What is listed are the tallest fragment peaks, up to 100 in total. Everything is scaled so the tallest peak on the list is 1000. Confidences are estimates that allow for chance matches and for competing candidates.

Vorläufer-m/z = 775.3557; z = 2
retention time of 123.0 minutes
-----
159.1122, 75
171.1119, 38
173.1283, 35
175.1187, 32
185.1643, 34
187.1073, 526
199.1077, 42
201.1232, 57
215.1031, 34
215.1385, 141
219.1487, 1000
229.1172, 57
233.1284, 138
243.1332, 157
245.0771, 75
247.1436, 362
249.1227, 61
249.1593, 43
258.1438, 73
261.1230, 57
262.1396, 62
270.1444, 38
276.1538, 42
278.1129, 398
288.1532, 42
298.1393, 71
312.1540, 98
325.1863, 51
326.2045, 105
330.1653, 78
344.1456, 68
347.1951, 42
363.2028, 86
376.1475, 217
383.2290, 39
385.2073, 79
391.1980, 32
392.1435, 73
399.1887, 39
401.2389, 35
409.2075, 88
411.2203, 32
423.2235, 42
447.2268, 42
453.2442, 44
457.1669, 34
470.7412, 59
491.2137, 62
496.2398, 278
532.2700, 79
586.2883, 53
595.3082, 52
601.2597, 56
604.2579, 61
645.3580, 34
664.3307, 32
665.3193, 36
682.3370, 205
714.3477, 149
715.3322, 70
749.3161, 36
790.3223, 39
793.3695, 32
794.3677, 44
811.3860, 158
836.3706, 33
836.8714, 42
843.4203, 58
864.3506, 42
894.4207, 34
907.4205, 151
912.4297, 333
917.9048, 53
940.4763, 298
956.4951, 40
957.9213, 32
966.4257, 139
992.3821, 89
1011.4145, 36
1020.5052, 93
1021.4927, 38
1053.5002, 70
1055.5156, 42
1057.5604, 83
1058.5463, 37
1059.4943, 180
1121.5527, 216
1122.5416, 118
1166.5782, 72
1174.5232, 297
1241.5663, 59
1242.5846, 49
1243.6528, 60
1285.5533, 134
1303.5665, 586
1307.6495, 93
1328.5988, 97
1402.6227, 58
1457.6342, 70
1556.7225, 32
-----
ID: FVEDFTESVSFDK, probability 99%
Formula: C71H100N14O25 | Theoretical neutral mass: 1548.6984 Da | Bonds covered: 11 of 12 | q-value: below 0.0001 | Source protein: Argininosuccinate lyase (argH, O67383) | Species: Aquifex aeolicus
Fragment assignments: 219.1487: a2, 247.1436: b2, 262.1396: y2, 344.1456: int(VED), 391.1980: y3-18, 392.1435: int(EDF), 409.2075: y3, 491.2137: b4, 496.2398: y4, 595.3082: y5, 664.3307: y6-18, 665.3193: y6-17, 682.3370: y6, 793.3695: y7-18, 811.3860: y7, 894.4207: y8-18, 912.4297: y8, 1059.4943: y9, 1174.5232: y10, 1285.5533: y11-18, 1303.5665: y11, 1402.6227: y12
Likely interfering peptide: GGYIPYDVESGEDPKEYFEK, charge 3, m/z 774.69; its peaks: 276.1538: y2, 278.1129: b3, 423.2235: y3, 586.2883: y4, 715.3322: y5, 843.4203: y6, 940.4763: y7, 1241.5663: y10, 1328.5988: y11, 1457.6342: y12

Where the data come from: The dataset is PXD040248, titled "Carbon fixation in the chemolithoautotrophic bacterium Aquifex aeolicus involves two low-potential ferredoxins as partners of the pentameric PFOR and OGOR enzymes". The biological source of the sample is Aquifex aeolicus. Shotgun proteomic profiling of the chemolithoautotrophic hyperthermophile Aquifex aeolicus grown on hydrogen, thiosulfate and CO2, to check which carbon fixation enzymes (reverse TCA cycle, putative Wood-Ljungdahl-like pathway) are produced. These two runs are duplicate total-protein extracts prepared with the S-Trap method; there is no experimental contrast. Conditions of this sample: strain: VF5; material: cells; medium: SME mineral medium with thiosulfate under H2/CO2; time: late exponential phase; extract: total protein extract (5% SDS), S-Trap digestion. The digest was prepared with trypsin. Fragmentation: HCD; instrument: Q Exactive.